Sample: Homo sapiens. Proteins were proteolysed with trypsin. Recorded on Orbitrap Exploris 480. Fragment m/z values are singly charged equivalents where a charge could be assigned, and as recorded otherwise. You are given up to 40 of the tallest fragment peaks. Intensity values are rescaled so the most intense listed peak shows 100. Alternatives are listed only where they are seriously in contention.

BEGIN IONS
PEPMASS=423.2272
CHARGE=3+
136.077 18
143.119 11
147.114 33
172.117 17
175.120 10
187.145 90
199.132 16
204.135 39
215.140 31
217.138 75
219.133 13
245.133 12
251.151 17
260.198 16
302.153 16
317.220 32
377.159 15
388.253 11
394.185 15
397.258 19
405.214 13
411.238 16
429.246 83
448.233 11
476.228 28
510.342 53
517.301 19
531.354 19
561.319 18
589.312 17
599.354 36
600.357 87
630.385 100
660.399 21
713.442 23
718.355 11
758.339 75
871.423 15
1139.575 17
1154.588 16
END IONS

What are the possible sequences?
ISMPDVDLHLK (strong)

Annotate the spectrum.
mz,ion
758.339,b7+
510.342,y4+
147.114,y1+
397.258,y3+
199.132,y3++
1154.588,y10+
260.198,y2+
411.238,y7-H2O++
871.423,b8+

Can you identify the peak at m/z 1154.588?
m/z 1154.588 is due to y10+, that is, the last 10 residues (SMPDVDLHLK), charge 1+.

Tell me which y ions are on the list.
y1, y2, y3, y4 and y10.

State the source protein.
Neuroblast differentiation-associated protein AHNAK (AHNAK, Q09666), residues 818 to 828.

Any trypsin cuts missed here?
Missed cleavages: none.